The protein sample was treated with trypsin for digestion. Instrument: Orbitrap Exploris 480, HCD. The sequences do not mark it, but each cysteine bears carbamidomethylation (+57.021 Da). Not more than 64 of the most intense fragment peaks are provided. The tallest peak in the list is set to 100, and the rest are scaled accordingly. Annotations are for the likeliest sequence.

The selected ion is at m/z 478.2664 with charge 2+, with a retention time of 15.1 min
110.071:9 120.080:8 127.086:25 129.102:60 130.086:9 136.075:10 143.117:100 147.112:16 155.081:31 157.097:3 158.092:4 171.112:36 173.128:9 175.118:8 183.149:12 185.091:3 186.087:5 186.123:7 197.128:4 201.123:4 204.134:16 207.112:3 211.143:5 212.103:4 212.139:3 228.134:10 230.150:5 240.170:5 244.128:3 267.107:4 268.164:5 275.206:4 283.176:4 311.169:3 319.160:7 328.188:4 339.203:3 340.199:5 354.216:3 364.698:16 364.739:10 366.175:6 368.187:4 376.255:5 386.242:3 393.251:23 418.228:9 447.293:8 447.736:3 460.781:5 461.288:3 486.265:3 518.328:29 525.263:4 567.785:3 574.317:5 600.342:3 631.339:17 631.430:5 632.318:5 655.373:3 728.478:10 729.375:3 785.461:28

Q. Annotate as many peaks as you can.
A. {"y1": 147.112, "y2": 204.134, "y3": 319.160, "y4": 418.228, "y6": 574.317, "y7": 631.339, "y8^2": 364.698, "b2": 171.112, "b3": 228.134, "y1-H2O": 129.102, "y1-NH3": 130.086, "y2-H2O": 186.123, "a2": 143.117, "GPG internal": 212.103, "VGPG internal": 311.169, "PGGVVD internal": 525.263}

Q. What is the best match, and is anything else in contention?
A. AVGPGGVVDGK
Confidence: firm
Other contenders: nothing close

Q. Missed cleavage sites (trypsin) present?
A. None were missed.

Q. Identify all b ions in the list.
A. b2 and b3.